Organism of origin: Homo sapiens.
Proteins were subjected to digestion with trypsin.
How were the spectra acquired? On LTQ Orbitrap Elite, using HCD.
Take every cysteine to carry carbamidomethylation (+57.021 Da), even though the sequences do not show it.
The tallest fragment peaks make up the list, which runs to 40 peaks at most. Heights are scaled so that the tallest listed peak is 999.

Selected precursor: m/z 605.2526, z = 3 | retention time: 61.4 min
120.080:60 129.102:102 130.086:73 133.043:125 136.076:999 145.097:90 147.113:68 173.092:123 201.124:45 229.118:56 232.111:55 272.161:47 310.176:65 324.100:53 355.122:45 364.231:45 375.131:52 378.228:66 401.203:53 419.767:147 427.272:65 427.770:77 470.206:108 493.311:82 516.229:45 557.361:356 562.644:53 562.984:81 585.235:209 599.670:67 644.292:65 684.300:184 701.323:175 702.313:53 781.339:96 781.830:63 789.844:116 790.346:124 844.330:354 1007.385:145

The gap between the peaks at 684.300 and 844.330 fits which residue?
The residue mass of cysteine (C) with carbamidomethylation is 160.031, which matches the gap of 160.030.

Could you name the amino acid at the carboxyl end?
K = lysine.

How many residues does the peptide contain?
Length: 14 residues.

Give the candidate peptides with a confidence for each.
TAVEDQYYCVDCYK
Conf.: 99%
Alternatives: none close

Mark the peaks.
y1-H2O (129.102), y1-NH3 (130.086), imm. C(cam) (133.043), imm. Y (136.076), a2 (145.097), y1 (147.113), b2 (173.092), internal-VE-CO (201.124), internal-VE (229.118), b3 (272.161), y2 (310.176), internal-YC (324.100), internal-CVD (375.131), b4 (401.203), y3 (470.206), b5 (516.229), y4 (585.235), b6 (644.292), y5 (684.300), y6 (844.330), y7 (1007.385)

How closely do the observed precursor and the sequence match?
The calculated m/z comes out at 605.2518, for an error of +1.4 ppm.

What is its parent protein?
Four and a half LIM domains protein 1 (FHL1, Q13642), residues 201 to 214.